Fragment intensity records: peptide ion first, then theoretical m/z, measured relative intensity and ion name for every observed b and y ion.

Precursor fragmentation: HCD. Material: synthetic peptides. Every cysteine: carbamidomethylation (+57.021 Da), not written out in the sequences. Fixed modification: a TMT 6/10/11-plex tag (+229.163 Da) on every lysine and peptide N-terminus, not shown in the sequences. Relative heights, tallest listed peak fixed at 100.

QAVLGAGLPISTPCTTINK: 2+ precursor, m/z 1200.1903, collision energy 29
358.229	17	b1
376.276	22	y1
429.266	22	b2
490.319	15	y2
528.334	45	b3
603.403	10	y3
641.418	37	b4
698.440	20	b5
704.450	7	y4
730.903	3	y11(2+)
769.477	32	b6
805.498	5	y5
826.498	41	b7
939.582	100	b8
1036.635	3	b9
1062.582	65	y7
1149.719	19	b10
1163.629	15	y8
1236.751	7	b11
1250.661	28	y9
1337.799	15	b12
1363.745	3	y10
1460.798	99	y11
1573.882	8	y12
1630.904	17	y13
1701.941	7	y14
1758.962	17	y15
1872.046	13	y16

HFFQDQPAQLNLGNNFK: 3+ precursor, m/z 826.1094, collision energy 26
367.229	9	b1
376.276	40	y1
395.216	8	b4(2+)
452.729	20	b5(2+)
514.298	10	b2
516.759	83	b6(2+)
518.293	6	y7(2+)
523.344	33	y2
565.285	25	b7(2+)
574.835	5	y8(2+)
600.804	42	b8(2+)
637.387	30	y3
638.864	3	y9(2+)
661.366	11	b3
664.833	76	b9(2+)
721.375	43	b10(2+)
722.909	26	y11(2+)
751.430	24	y4
778.396	38	b11(2+)
789.424	10	b4
808.451	100	y5
834.938	38	b12(2+)
863.449	4	b13(2+)
904.451	24	b5
920.471	3	b14(2+)
921.536	22	y6
977.492	2	b15(2+)
1032.510	63	b6
1035.578	31	y7
1051.026	1	b16(2+)
1148.662	14	y8
1200.600	12	b8
1276.721	5	y9
1328.658	6	b9
1347.758	2	y10
1441.743	3	b10
1444.811	2	y11
1555.786	1	b11

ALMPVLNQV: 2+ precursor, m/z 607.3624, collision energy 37
118.086	1	y1
246.145	5	y2
301.207	10	b1
360.188	2	y3
414.291	33	b2
545.332	100	b3
642.385	10	b4
741.453	68	b5
854.537	16	b6
968.580	5	b7

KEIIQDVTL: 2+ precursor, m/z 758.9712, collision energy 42
132.102	4	y1
233.150	11	y2
471.823	18	b4(2+)
535.852	16	b5(2+)
587.428	5	b1
593.366	100	b6(2+)
642.900	2	b7(2+)
716.471	10	b2
829.555	6	b3
942.639	3	b4
1070.697	1	b5
1185.724	6	b6

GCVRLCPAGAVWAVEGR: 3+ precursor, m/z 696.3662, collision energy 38
175.119	57	y1
232.140	89	y2
287.192	9	b1
351.700	21	b4(2+)
361.183	14	y3
408.242	6	b5(2+)
447.222	45	b2
460.251	12	y4
488.257	10	b6(2+)
531.289	31	y5
536.783	3	b7(2+)
546.291	21	b3
572.302	9	b8(2+)
600.813	45	b9(2+)
636.331	100	b10(2+)
685.865	69	b11(2+)
702.392	4	b4
717.368	39	y6
778.905	24	b12(2+)
814.424	20	b13(2+)
816.436	16	y7
820.938	3	y15(2+)
887.473	8	y8
944.495	34	y9
975.507	5	b6
1015.532	21	y10
1112.585	59	y11
1143.596	3	b8
1200.618	6	b9
1271.655	14	b10
1272.615	28	y12
1370.723	16	b11
1385.699	13	y13

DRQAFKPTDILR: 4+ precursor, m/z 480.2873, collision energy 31
175.119	23	y1
251.153	14	b2(2+)
288.203	1	y2
315.182	3	b3(2+)
345.197	7	b1
350.701	1	b4(2+)
357.711	6	y6(2+)
401.287	25	y3
402.245	5	b6(3+)
468.278	2	b8(3+)
501.298	4	b2
506.621	100	b9(3+)
516.314	2	y4
525.317	13	y11(3+)
536.340	8	y7(2+)
544.315	24	b10(3+)
582.010	27	b11(3+)
602.864	1	b6(2+)
609.874	9	y8(2+)
617.362	3	y5
645.393	7	y9(2+)
709.422	10	y10(2+)
714.414	17	y6
759.427	6	b9(2+)
815.969	5	b10(2+)

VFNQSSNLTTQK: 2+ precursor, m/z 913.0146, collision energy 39
329.239	100	b1
376.276	63	y1
476.307	38	b2
504.334	34	y2
590.350	35	b3
605.382	41	y3
706.430	37	y4
718.409	27	b4
805.441	14	b5
819.514	13	y5
892.473	11	b6
933.557	9	y6
1006.516	23	b7
1020.589	12	y7
1107.621	15	y8
1119.600	13	b8
1220.647	8	b9
1235.679	6	y9
1321.695	3	b10
1349.722	6	y10
1449.754	3	b11
1496.791	6	y11